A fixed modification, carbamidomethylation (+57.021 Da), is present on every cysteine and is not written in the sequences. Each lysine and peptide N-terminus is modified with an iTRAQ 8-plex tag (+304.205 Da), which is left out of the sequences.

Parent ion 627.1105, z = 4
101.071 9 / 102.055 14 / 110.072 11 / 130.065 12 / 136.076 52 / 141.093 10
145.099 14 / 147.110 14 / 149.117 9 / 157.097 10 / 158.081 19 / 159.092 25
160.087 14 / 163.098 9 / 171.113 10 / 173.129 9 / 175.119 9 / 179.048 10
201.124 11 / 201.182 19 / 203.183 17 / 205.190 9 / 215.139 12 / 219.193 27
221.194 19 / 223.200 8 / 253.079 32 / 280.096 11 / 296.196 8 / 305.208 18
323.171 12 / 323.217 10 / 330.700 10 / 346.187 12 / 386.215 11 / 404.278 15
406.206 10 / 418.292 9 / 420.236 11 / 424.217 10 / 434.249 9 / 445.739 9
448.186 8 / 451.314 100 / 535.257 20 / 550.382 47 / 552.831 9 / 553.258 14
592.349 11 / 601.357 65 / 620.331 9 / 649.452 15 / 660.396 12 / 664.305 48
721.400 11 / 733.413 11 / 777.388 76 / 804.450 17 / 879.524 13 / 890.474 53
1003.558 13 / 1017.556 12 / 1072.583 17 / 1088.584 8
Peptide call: DDELLLSLTPPQTEVVK
Confidence: confident
Modifications: only the fixed ones
Theoretical neutral mass: 2504.4199 Da
Share of listed intensity explained: 51%
Protein: Uncharacterized protein (C7M84_009146, A0A3R7M492)
Residues: 233-249
Taxon: Penaeus vannamei
Peak identities: y_1+ (451.31), y_2+ (550.38), y_3+ (649.45), y_7++ (552.83), y_8++ (601.36), b_1+ (420.24), b_2+ (535.26), b_3+ (664.31), b_4+ (777.39), b_5+ (890.47), b_6+ (1003.56), y_8-H2O++ (592.35), b_7-H2O+ (1072.58), internal-LS-CO (173.13), internal-LS (201.12), internal-LT (215.14), internal-PPQ (323.17), internal-TPPQ (424.22), internal-PPQTE (553.26), immonium Q (101.07), immonium E (102.06), intact tag (305.21)

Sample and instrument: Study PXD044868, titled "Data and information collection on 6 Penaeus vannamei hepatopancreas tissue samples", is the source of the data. Origin (species): Penaeus vannamei. Recorded for this sample: material: hepatopancreas; treatment: white spot syndrome virus infection; time: 12 h post infection. Protease: trypsin. Tandem mass spectra were obtained on Q Exactive HF.